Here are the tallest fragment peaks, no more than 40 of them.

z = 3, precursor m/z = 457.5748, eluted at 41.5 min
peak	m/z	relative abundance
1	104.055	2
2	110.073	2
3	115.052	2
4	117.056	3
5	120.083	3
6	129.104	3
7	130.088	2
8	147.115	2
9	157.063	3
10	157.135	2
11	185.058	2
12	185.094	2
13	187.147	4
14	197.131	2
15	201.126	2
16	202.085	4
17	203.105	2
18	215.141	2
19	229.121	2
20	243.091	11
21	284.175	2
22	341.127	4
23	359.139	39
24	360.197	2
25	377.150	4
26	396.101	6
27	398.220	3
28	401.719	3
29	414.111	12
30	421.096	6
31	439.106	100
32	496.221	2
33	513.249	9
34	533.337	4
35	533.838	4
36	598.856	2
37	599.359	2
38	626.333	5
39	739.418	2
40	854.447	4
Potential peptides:
  SNTTIDLLN[+0.9840]NHK (85%)
Molecular formula: C57H95N17O22
Cleavages seen: 8 of 11
Measured neutral mass: 1369.703 Da
Stretches of unproven order: S1-N2, T3-I5
Annotated peaks:
147.115  y1
284.175  y2
398.220  y3
513.249  y4
626.333  y5
739.418  y6
854.447  y7
202.085  b2
129.104  y1-18
130.088  y1-17
496.221  y4-17
185.058  b2-17
110.073  immonium H

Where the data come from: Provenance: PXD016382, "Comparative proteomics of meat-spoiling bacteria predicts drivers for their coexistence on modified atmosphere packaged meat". Conditions of this sample: material: bacterial cells; medium: meat simulation medium; time: exponential growth phase. Proteins were subjected to digestion with trypsin. Run on Q Exactive HF-X, fragmented with HCD.